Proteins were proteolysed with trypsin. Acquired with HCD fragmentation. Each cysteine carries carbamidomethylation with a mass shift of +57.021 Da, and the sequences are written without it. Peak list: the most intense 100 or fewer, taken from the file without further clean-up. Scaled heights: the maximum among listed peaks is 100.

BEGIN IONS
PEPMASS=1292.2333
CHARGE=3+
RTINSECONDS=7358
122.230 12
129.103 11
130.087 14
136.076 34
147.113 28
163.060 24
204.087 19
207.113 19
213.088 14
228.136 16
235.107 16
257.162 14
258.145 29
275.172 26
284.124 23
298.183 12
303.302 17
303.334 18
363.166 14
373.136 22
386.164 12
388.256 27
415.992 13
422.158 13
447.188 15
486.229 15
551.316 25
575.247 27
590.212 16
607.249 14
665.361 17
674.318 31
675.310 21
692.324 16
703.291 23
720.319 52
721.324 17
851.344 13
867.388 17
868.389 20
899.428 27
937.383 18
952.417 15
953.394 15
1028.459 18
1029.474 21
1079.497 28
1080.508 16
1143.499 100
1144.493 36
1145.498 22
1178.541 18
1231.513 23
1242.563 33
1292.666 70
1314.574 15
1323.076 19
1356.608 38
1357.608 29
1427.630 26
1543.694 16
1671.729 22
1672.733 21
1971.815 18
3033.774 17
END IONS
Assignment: AYEENLFSYNPDAYQVEGIEDANVDEM[+15.9949]SNYLQK, confident
Formula: C169H244N40O63S; Explained intensity: 70%; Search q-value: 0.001; Residues whose order the peaks leave open: A1-Y2, E3-L6, S8-N10, P11-I19, E20-D21, M27-S28
Peak assignments: 129.103 = y1-H2O, 130.087 = y1-NH3, 136.076 = imm. Y, 147.113 = y1, 207.113 = a2, 213.088 = PD internal, 228.136 = NL internal, 235.107 = b2, 257.162 = y2-H2O, 258.145 = y2-NH3, 275.172 = y2, 284.124 = PDA internal, 363.166 = AYQ internal, 373.136 = EEN internal, 388.256 = y3, 422.158 = YEE internal, 447.188 = PDAY internal, 551.316 = y4, 575.247 = PDAYQ internal, 590.212 = b5-NH3, 665.361 = y5, 674.318 = PDAYQV internal, 692.324 = a6, 703.291 = b6-NH3, 720.319 = b6, 721.324 = b6 13C, 867.388 = b7, 899.428 = y7, 937.383 = b8-NH3, 1028.459 = y8, 1079.497 = y9-CH4SO, 1080.508 = y9-CH4SO 13C, 1143.499 = y9, 1144.493 = y9 13C, 1145.498 = y9 13C2, 1231.513 = b10, 1242.563 = y10, 1356.608 = y11, 1357.608 = y11 13C, 1427.630 = y12, 1671.729 = y14, 1672.733 = y14 13C